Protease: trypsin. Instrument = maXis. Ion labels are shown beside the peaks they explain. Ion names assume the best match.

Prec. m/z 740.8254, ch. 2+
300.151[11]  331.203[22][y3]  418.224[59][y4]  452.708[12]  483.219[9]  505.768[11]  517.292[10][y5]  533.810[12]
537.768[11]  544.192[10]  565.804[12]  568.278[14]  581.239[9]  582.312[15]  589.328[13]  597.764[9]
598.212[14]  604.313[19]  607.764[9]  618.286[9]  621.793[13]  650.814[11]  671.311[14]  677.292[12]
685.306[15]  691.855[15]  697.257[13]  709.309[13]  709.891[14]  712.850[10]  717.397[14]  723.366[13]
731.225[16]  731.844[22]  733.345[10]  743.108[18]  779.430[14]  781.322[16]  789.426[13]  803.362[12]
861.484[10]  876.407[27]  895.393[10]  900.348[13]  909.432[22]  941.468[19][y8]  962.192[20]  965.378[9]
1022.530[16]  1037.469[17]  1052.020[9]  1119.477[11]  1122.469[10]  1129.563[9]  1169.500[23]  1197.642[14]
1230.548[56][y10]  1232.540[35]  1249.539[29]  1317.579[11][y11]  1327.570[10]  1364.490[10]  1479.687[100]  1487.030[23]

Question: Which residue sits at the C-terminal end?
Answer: Lysine [K].

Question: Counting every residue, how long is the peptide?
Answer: Residues: 12.

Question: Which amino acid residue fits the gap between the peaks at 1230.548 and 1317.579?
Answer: The residue mass of serine (S) is 87.032, which matches the gap of 87.031.

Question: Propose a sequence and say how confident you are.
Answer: YSC(+57.02)EYNFVSPSK [high, 99%]

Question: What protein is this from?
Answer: Complement factor H-related protein 1 (CFHR1, Q03591), residues 53 to 64 (other genes whose proteins hold it: 2).